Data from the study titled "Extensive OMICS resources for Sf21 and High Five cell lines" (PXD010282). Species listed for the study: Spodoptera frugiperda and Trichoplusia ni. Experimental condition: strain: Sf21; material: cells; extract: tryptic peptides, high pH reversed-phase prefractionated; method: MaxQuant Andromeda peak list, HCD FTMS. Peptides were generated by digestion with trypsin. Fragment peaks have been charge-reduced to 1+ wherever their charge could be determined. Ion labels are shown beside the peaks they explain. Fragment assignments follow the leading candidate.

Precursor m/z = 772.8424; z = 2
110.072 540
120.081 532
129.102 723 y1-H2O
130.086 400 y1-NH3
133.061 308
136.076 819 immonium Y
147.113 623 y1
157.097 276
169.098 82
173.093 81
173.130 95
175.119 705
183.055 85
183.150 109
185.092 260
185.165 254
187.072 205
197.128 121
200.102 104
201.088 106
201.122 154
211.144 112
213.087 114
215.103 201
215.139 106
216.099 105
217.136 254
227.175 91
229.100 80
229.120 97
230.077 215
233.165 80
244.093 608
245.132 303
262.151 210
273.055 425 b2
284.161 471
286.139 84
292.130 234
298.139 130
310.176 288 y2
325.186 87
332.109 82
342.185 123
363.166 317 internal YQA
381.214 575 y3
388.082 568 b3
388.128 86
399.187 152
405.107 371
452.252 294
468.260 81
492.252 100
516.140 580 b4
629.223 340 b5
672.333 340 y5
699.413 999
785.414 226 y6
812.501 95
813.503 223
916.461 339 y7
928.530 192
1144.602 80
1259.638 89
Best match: C(pyrocam)EDQLMIYQAYK
Posterior probability: 0.75
Not ruled out: anything else (confidence 0.25)